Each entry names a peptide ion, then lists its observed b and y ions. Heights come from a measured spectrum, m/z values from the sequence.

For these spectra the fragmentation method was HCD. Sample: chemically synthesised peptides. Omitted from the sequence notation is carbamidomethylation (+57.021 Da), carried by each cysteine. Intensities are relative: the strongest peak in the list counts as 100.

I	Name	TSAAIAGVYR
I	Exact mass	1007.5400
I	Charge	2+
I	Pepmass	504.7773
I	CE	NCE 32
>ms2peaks
175.119;11 <y1>
189.087;18 <b2>
260.124;23 <b3>
331.161;27 <b4>
338.182;5 <y2>
339.700;2 <y6²⁺>
437.251;3 <y3>
444.245;3 <b5>
494.272;48 <y4>
565.309;100 <y5>
678.393;59 <y6>
749.430;51 <y7>
820.468;51 <y8>
907.500;8 <y9>
//

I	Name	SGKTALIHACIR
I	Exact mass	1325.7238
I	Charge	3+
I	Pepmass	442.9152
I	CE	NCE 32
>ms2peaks
145.061;6 <b2>
175.119;16 <y1>
273.156;5 <b3>
288.203;5 <y2>
328.668;71 <y5²⁺>
374.203;5 <b4>
385.211;15 <y6²⁺>
404.737;5 <b8²⁺>
440.256;1 <b9²⁺>
441.753;12 <y7²⁺>
445.241;8 <b5>
448.234;24 <y3>
477.271;20 <y8²⁺>
519.271;100 <y4>
520.271;20 <b10²⁺>
527.795;39 <y9²⁺>
558.325;24 <b6>
591.842;6 <y10²⁺>
620.353;3 <y11²⁺>
656.330;87 <y5>
671.409;12 <b7>
769.414;24 <y6>
882.498;8 <y7>
953.535;4 <y8>
1054.583;2 <y9>
//

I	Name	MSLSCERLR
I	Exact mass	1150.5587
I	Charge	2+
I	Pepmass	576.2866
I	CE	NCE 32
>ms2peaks
175.119;100 <y1>
219.080;59 <b2>
287.177;4 <y4²⁺>
288.203;25 <y2>
332.164;11 <b3>
367.192;5 <y5²⁺>
410.708;15 <y6²⁺>
419.196;9 <b4>
444.304;38 <y3>
467.250;42 <y7²⁺>
510.766;59 <y8²⁺>
573.347;9 <y4>
733.377;11 <y5>
820.409;22 <y6>
864.370;36 <b7>
933.493;10 <y7>
977.454;32 <b8>
1020.526;12 <y8>
//